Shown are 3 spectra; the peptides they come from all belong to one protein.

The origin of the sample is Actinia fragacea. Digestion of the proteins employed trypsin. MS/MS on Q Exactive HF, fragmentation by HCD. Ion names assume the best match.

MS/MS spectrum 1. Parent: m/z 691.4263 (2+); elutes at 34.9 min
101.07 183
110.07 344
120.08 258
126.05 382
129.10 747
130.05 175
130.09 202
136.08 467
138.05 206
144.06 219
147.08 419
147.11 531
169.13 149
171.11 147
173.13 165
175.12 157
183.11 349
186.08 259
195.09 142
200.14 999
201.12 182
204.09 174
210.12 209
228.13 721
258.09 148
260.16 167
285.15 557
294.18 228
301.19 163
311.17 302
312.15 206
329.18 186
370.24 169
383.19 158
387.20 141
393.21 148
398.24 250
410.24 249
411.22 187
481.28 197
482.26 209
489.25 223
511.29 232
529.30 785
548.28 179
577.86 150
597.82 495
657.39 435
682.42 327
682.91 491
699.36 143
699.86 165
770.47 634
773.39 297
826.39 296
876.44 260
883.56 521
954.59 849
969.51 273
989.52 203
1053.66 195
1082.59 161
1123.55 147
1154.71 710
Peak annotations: a1+ 101.07; y1-H2O+ 129.10; y1-NH3+ 130.09; y1+ 147.11; int VA 171.11; int VT-CO 173.13; int VT-H2O 183.11; a2+ 200.14; int VT 201.12; b2-H2O+ 210.12; b2+ 228.13; a3+ 301.19; b3-H2O+ 311.17; b3-NH3+ 312.15; b3+ 329.18; int PDAV 383.19; b4-H2O+ 410.24; b4-NH3+ 411.22; b5-H2O+ 481.28; b5-NH3+ 482.26; y5-H2O+ 511.29; y5+ 529.30; y11++ 577.86; y6+ 657.39; p-H2O++ 682.42; p-NH3++ 682.91; y7+ 770.47; y8+ 883.56; y9+ 954.59; y10+ 1053.66; y11+ 1154.71
ID: QVTVAIIKPDAVK
Certainty: 99%

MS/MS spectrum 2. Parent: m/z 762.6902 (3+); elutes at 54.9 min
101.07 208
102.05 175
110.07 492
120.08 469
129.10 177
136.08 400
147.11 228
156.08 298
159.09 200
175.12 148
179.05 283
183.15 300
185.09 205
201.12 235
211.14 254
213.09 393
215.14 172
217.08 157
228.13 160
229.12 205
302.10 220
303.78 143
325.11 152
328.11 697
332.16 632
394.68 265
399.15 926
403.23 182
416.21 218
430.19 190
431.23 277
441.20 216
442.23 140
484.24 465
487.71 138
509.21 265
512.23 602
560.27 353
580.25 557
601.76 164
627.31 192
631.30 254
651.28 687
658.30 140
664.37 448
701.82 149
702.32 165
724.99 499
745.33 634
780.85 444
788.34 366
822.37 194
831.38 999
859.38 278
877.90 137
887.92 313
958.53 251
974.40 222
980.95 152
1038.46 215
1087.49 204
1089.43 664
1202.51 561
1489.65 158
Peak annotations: immonium H 110.07; y1+ 175.12; a2+ 183.15; int PD-CO 185.09; int SI 201.12; b2+ 211.14; int PD 213.09; int IT 215.14; int LD 229.12; int DDA 302.10; int PDD 328.11; y7++ 394.68; int PDDA 399.15; y8++ 430.19; b4+ 441.20; a5+ 484.24; y9++ 487.71; y4+ 509.21; b5+ 512.23; y5+ 580.25; y11++ 601.76; y6+ 651.28; y12++ 658.30; y13++ 701.82; y13++ iso1 702.32; y21+++ 724.99; y14++ 745.33; y15++ 780.85; y7+ 788.34; y16-H2O++ 822.37; y16++ 831.38; y8+ 859.38; y17++ 887.92; y9+ 974.40; y19++ 980.95; y20++ 1038.46; y10+ 1089.43; y11+ 1202.51; y14+ 1489.65
ID: IPDDAITASSILDDAHAASSC(cam)R
Certainty: 99%

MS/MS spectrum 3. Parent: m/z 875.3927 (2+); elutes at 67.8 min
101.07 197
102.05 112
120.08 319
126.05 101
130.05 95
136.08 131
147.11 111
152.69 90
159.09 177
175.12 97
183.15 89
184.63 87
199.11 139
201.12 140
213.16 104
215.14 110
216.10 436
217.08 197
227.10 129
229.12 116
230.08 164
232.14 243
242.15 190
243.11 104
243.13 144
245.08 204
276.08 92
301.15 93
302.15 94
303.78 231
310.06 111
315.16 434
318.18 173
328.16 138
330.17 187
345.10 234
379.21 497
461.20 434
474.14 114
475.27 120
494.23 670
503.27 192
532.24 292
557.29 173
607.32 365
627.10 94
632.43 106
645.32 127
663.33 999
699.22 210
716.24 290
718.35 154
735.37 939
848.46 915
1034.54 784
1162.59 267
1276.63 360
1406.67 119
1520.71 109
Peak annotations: immonium Q 101.07; immonium E 102.05; immonium F 120.08; immonium W 159.09; y1+ 175.12; int ID-CO 201.12; int DE-CO 217.08; int ID 229.12; b2+ 230.08; y2+ 232.14; int IQ 242.15; int NQ 243.11; int DE 245.08; b3+ 345.10; y3+ 379.21; b4+ 474.14; y4+ 494.23; y5+ 607.32; b6-NH3+ 699.22; b6+ 716.24; y6-NH3+ 718.35; y6+ 735.37; y7+ 848.46; y8+ 1034.54; y9+ 1162.59; y10+ 1276.63; y12+ 1520.71
ID: DNDENQWIQIDFGR
Certainty: 99%

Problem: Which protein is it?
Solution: guanylate kinase (LOC116288068, A0A6P8H575, Actinia tenebrosa).

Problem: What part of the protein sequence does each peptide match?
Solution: QVTVAIIKPDAVK (223-235), IPDDAITASSILDDAHAASSCR (695-716), DNDENQWIQIDFGR (885-898).

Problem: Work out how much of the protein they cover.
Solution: Residue count: 49 covered of 1359 total (4%).